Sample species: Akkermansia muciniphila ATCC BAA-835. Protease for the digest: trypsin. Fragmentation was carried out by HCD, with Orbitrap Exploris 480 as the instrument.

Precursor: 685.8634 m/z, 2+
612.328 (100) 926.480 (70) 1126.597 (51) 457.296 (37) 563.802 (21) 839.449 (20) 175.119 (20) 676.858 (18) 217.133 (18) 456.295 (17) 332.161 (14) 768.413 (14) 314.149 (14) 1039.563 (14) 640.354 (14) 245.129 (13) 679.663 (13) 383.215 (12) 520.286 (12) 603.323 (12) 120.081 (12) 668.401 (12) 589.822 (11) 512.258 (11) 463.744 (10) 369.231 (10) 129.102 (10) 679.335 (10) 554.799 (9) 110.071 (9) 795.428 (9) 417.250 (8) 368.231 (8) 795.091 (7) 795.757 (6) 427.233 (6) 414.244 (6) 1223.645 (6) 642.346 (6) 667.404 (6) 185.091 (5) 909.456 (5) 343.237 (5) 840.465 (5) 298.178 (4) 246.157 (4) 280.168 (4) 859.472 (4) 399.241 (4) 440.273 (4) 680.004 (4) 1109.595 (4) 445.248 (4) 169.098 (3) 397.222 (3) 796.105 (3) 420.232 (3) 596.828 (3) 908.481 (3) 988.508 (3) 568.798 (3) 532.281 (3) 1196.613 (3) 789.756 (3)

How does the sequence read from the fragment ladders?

Precursor m/z = 685.8634, charge = 2+, neutral mass = 1369.712 Da.

y ions, from the C-terminus, starting at water plus a proton (19.018):
y1 175.119: +156.101 = R
y2 246.157: +71.038 = A
y3 383.215: +137.058 = H
y4 512.258: +129.043 = E
y5 640.354: +128.096 = K
y6 768.413: +128.059 = Q
y7 839.449: +71.036 = A
y8 926.480: +87.031 = S
y9 1039.563: +113.083 = L/I
y10 1126.597: +87.034 = S
y11 1223.645: +97.048 = P
MH+ minus the last y ion: 147.07 = F

Beginning at a proton (1.007), read the b ions from the N-terminus:
b2 245.129: +244.122 = a mass that would fit F + P, or L/I + M
b3 332.161: +87.032 = S
b4 445.248: +113.087 = L/I
b5 532.281: +87.033 = S
b ion 859.472: +327.191 = an open gap
b ion 988.508: +129.036 = E
b ion 1196.613: +208.105 = a mass that would fit A + H
The last b ion falls 156.10 short of MH+ minus water, which corresponds to R

The peptide that matches is FPSISAQKEHAR, with a calculated mass of 1369.710 Da. Caveat: nothing in these steps tells L from I.

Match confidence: 0.99
Identified fragments: 612.328 is y11²⁺ | 926.480 is y8 | 1126.597 is y10 | 563.802 is y10²⁺ | 839.449 is y7 | 175.119 is y1 | 676.858 is parent-H2O²⁺ | 217.133 is a2 | 332.161 is b3 | 768.413 is y6 | 314.149 is b3-H2O | 1039.563 is y9 | 640.354 is y5 | 245.129 is b2 | 383.215 is y3 | 520.286 is y9²⁺ | 120.081 is immonium F | 512.258 is y4 | 463.744 is y8²⁺ | 554.799 is y10-H2O²⁺ | 110.071 is immonium H | 417.250 is a4 | 427.233 is b4-H2O | 1223.645 is y11 | 185.091 is int PS | 909.456 is y8-NH3 | 298.178 is int PSI | 246.157 is y2 | 280.168 is int PSI-H2O | 859.472 is b8 | 445.248 is b4 | 420.232 is y7²⁺ | 988.508 is b9 | 532.281 is b5 | 1196.613 is b11